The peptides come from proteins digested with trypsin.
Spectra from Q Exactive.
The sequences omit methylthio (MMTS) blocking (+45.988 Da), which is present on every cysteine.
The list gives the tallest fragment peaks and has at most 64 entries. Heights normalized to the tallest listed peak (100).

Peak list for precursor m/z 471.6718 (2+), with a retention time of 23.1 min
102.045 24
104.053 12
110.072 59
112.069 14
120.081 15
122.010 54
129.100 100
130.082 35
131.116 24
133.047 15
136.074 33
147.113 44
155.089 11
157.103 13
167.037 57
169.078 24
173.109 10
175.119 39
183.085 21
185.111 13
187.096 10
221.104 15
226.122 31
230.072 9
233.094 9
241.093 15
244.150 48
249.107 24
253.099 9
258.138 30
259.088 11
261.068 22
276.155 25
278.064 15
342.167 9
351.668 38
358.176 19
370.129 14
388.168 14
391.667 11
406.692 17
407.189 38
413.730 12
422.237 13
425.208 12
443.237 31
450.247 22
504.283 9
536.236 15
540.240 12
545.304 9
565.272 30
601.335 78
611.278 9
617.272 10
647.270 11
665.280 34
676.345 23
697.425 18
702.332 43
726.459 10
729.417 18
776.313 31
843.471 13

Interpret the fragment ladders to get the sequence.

A precursor at m/z 471.6718 with charge 2+ means a neutral mass of 941.329 Da.

Stepping through the y ions from the C-terminus, beginning from water plus a proton (19.018):
y1 147.113: +128.095 = K
y2 276.155: +129.042 = E
y3 407.189: +131.034 = M
y4 536.236: +129.047 = E
y5 665.280: +129.044 = E
What is left from the last y ion to MH+: 277.06 = tentatively C(+45.99) + Q, order unknown

Result: <gap 277.06>EEMEK, incomplete where a mass is shown.

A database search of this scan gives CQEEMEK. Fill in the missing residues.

Gap 277.06 -> C(+45.99)Q (277.055)
Calculated mass 941.329 Da; observed 941.329 Da.

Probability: 99%
Peaks accounted for:
mz,ion
147.113,y1
276.155,y2
407.189,y3
536.236,y4
665.280,y5
278.064,b2
647.270,y5-H2O
776.313,y6-NH3
388.168,y6-H2O 2+
122.010,a1
104.053,imm. M